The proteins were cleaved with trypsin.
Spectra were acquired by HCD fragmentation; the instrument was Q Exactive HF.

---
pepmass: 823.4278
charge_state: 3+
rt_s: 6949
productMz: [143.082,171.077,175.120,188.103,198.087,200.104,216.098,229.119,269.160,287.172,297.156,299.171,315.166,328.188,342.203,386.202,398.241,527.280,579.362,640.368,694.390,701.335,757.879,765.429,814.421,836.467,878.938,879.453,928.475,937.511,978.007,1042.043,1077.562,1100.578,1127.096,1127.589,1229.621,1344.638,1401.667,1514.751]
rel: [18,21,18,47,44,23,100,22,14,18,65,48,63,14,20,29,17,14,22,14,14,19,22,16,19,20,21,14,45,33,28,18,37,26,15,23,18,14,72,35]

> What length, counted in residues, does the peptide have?
Number of residues: 22.

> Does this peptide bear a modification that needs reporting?
No modification to report.

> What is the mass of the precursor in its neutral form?
Multiplying (m/z − 1.00728) by 3 gives a neutral mass of 2467.262 Da.

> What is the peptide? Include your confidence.
NTVAQVVEILGDEYTAADYLKR
Conf.: 99%

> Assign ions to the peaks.
143.082 int. AA
175.120 y1
188.103 a2
198.087 b2-H2O
200.104 int. AQ
216.098 b2
229.119 int. VE
287.172 a3
297.156 b3-H2O
299.171 int. VAQ
315.166 b3
328.188 int. VVE
342.203 int. VEI
386.202 b4
398.241 int. VAQV
579.362 y4
694.390 y5
701.335 y12++
757.879 y13++
765.429 y6
814.421 y14++
836.467 y7
878.938 y15++
928.475 y16++
937.511 y8
978.007 y17++
1042.043 y18++
1077.562 y19++
1100.578 y9
1127.096 y20++
1127.589 y20++ 13C
1229.621 y10
1344.638 y11
1401.667 y12
1514.751 y13

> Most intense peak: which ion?
The annotation at m/z 216.098 is b2, which stands for the first 2 residues (NT), charge 1+.